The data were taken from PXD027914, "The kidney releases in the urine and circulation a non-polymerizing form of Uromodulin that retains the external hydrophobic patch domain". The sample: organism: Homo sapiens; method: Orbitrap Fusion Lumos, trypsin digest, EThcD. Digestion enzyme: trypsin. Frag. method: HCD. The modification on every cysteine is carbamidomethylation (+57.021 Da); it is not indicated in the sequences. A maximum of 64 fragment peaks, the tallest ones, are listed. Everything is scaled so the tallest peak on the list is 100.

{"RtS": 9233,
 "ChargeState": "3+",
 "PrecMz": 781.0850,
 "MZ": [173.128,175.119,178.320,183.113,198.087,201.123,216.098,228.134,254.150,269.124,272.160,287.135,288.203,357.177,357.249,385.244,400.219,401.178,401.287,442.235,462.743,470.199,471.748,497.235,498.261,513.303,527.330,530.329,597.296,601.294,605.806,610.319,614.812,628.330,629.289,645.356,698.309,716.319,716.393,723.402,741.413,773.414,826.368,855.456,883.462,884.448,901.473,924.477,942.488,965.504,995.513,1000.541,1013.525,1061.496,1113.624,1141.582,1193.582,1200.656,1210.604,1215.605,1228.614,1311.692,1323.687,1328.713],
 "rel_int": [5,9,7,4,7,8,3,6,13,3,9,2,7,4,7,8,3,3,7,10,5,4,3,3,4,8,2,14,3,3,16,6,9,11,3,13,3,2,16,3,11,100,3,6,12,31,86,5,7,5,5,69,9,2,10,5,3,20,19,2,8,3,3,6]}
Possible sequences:
- LSALQDINSAQSLVQGADEILR, secure, 99%
Calculated mass: 2340.2285 Da
Explained intensity: 88%
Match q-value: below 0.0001
Order not shown by the fragments: L1-S2
Matched peaks: a2 173.13 | y1 175.12 | b2-H2O 183.11 | int QS-H2O 198.09 | b2 201.12 | int QS 216.10 | int IN 228.13 | b3-H2O 254.15 | int SAQ-H2O 269.12 | b3 272.16 | int SAQ 287.14 | y2 288.20 | int LQD 357.18 | a4 357.25 | b4 385.24 | int SALQ 400.22 | int NSAQ 401.18 | y3 401.29 | y8-H2O++ 442.24 | b5 513.30 | y4 530.33 | b6-H2O 610.32 | b6 628.33 | y5 645.36 | y6 716.39 | b7-H2O 723.40 | b7 741.41 | y7 773.41 | b8 855.46 | y8-H2O 883.46 | y8-NH3 884.45 | y8 901.47 | b9-H2O 924.48 | b9 942.49 | b10-H2O 995.51 | y9 1000.54 | b10 1013.53 | y10 1113.62 | b11 1141.58 | y11 1200.66 | b12-H2O 1210.60 | b12 1228.61 | y12-NH3 1311.69 | b13-H2O 1323.69 | y12 1328.71